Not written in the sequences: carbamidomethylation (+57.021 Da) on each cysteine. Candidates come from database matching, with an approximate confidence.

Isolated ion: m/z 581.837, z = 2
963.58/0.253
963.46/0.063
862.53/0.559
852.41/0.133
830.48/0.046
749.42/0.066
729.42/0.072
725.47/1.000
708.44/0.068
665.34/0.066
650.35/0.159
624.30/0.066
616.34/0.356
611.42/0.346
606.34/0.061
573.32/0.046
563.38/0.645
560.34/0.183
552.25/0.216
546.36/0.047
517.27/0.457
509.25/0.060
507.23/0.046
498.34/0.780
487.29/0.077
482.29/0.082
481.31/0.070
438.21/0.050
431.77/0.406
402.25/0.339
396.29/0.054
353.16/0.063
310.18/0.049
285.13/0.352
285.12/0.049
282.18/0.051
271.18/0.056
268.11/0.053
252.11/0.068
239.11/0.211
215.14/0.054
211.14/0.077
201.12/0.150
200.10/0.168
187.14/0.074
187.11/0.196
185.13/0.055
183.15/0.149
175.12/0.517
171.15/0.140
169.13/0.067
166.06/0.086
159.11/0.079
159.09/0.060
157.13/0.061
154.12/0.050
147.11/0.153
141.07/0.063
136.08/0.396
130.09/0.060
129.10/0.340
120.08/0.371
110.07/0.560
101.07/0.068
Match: (carb)-GVTHNIPLLR
ID confidence: very likely, 85%
Competing matches: n/a
Mods: carbamylation on the N-terminus
Formula: C51H87N17O14
Protein match: Propionyl-CoA carboxylase alpha chain, mitochondrial (Pcca, Q91ZA3)
Residues: 473-482
Species: Mus musculus
Neutral mass: 1161.659 Da
Residues the ladder does not order: G1-V2, P7-L9
Peak labels: 110.07 [imm H], 175.12 [y1], 183.15 [int. IP-CO], 200.10 [b2], 201.12 [int. VT], 211.14 [int. IP], 239.11 [int. TH], 252.11 [int. HN], 271.18 [y2-NH3], 353.16 [int. THN], 431.77 [y7 2+], 438.21 [b4], 481.31 [y4-NH3], 482.29 [y8 2+], 498.34 [y4], 552.25 [b5], 573.32 [prec-NH3 2+], 611.42 [y5], 665.34 [b6], 708.44 [y6-NH3], 725.47 [y6], 862.53 [y7], 963.58 [y8]

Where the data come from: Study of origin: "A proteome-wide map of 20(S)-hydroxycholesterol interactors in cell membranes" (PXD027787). The analysed material came from Mus musculus. Sample conditions: strain: NIH3T3; material: cell lysate; extract: biotinylated 20(S)-hydroxycholesterol probe pulldown. Peptides were produced with trypsin as the protease. Fragmentation was done with HCD.